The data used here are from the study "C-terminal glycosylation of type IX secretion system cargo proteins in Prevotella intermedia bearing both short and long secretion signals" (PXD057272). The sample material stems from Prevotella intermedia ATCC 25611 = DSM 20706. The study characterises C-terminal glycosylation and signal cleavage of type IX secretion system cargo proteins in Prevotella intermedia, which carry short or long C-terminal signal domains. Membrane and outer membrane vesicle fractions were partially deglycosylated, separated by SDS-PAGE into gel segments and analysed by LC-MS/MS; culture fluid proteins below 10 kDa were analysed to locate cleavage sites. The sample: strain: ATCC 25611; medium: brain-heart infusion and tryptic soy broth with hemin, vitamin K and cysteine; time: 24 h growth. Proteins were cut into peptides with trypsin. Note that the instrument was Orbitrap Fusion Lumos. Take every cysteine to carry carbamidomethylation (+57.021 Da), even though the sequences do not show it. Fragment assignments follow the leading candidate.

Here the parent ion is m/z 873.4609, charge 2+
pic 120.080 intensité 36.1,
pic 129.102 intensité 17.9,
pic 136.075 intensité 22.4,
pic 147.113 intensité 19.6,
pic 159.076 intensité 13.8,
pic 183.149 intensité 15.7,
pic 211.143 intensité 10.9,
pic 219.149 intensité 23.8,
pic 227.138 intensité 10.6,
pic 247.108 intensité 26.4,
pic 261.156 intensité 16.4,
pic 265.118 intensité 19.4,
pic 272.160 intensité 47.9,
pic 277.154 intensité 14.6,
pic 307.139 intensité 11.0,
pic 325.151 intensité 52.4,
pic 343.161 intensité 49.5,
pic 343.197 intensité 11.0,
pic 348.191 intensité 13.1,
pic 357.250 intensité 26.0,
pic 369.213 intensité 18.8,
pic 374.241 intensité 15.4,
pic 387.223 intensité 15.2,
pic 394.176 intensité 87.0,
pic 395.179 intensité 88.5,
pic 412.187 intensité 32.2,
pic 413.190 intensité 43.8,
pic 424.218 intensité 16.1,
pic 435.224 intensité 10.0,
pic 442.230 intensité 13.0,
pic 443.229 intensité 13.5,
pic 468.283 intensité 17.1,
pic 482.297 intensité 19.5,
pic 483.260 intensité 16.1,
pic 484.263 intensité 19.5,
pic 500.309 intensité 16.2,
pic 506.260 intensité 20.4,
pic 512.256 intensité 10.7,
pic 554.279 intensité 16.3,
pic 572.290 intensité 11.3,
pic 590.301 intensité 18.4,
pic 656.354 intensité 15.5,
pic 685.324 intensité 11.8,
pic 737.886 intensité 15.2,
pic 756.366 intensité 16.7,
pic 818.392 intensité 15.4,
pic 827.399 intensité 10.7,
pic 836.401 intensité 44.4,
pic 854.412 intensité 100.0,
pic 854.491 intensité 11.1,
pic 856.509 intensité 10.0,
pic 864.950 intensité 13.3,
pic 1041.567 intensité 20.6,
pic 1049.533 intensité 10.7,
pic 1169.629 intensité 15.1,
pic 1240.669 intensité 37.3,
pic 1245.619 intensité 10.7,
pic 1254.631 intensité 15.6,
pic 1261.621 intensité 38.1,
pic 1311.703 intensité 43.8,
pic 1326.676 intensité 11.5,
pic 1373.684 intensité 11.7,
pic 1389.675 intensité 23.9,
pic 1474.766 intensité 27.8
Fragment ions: no assignments
Rank 1: unassigned
Neutral mass: 1744.907 Da